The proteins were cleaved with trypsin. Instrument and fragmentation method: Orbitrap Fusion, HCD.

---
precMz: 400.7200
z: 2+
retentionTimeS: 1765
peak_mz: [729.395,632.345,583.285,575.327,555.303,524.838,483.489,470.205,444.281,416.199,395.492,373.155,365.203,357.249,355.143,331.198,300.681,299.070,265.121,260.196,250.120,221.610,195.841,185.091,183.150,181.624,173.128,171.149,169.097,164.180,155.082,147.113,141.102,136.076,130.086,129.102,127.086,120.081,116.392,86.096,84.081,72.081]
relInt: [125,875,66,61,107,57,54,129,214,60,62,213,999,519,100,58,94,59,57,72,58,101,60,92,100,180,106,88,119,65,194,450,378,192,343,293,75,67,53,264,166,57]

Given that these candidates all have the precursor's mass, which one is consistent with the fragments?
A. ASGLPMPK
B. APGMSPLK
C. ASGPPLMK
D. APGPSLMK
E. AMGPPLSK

Choose B, APGMSPLK. A count of matched b and y ions gives 3 for A, 9 for B, 3 for C, 6 for D and 4 for E.

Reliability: 99%
Annotation: 84.081 -> immonium K-17, 86.096 -> immonium L/I, 127.086 -> int PG-28, 129.102 -> y1-18, 130.086 -> y1-17, 141.102 -> a2, 147.113 -> y1, 155.082 -> int PG, 169.097 -> b2, 185.091 -> int SP, 260.196 -> y2, 357.249 -> y3, 365.203 -> y7(2+), 373.155 -> int PGMS, 444.281 -> y4, 470.205 -> int PGMSP, 575.327 -> y5, 632.345 -> y6, 729.395 -> y7